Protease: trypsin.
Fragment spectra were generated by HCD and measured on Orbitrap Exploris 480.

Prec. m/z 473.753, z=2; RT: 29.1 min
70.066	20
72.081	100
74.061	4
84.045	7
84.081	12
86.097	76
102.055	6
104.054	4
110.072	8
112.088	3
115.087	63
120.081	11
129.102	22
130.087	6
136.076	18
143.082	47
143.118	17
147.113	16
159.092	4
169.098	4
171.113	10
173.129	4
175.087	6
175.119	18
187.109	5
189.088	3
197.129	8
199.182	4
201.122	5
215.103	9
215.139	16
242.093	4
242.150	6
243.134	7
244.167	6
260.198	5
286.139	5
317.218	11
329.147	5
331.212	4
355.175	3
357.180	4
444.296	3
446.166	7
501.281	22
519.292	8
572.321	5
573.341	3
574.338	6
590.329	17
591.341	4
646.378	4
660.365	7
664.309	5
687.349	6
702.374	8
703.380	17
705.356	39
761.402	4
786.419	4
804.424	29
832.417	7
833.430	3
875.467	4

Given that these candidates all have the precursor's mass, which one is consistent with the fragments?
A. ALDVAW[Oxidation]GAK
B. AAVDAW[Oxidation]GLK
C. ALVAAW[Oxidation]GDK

Answer: B

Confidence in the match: good
What each peak is: 147.113: y1, 260.198: y2, 317.218: y3, 519.292: y4, 590.329: y5, 705.356: y6, 804.424: y7, 875.467: y8, 143.082: b2, 242.150: b3, 357.180: b4, 129.102: y1-H2O, 130.087: y1-NH3, 501.281: y4-H2O, 687.349: y6-H2O, 786.419: y7-H2O, 115.087: a2, 143.118: internal AV-CO, 171.113: internal AV, 187.109: internal VD-CO, 215.103: internal VD, 286.139: internal AVD, 446.166: internal DAW[Oxidation]G, 72.081: imm. V, 84.081: imm. K-NH3, 86.097: imm. L/I, 159.092: imm. W